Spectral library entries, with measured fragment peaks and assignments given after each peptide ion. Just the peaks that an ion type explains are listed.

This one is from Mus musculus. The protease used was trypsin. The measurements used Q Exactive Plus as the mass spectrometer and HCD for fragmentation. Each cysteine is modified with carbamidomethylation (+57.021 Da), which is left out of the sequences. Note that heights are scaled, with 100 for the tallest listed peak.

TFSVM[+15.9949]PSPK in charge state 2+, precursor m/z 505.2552
(70.066 45.6) "Imm-P",(72.081 15.4) "Imm-V",(74.061 10.5) "a1",(84.081 12.1) "Imm-K-NH3",(120.081 25.2) "Imm-F"
(129.102 18.7) "y1-H2O",(130.086 4.5) "y1-NH3",(147.112 10.8) "y1",(221.128 100.0) "a2",(226.154 3.6) "y2-H2O"
(244.165 18.8) "y2",(249.123 14.0) "b2",(334.143 3.5) "int. SVM[+15.9949]",(410.239 5.5) "y4-H2O",(428.250 16.2) "y4"
(511.286 5.1) "y5-CH4SO",(564.244 5.7) "b5-H2O",(575.285 8.9) "y5",(674.353 5.6) "y6",(697.386 33.8) "y7-CH4SO"
(761.384 32.8) "y7"
Estimated probability: 99%

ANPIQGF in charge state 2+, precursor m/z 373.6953
(70.066 32.5) "Imm-P",(84.045 16.2) "Imm-Q-NH3",(86.097 51.0) "Imm-L/I",(101.071 17.8) "Imm-Q",(120.081 100.0) "Imm-F"
(158.091 6.8) "a2",(166.086 70.7) "y1",(168.076 3.7) "b2-H2O",(169.060 21.3) "b2-NH3",(183.149 41.4) "int. PI-CO"
(186.087 36.6) "b2",(211.143 18.5) "int. PI",(223.107 26.1) "y2",(242.148 4.2) "int. IQ",(255.145 4.6) "a3"
(266.113 3.2) "b3-NH3",(283.139 13.6) "b3",(333.155 13.5) "y3-H2O",(339.202 21.3) "int. PIQ",(351.167 4.0) "y3"
(368.229 6.6) "a4",(379.197 10.7) "b4-NH3",(396.224 11.3) "b4"
Estimated probability: 95%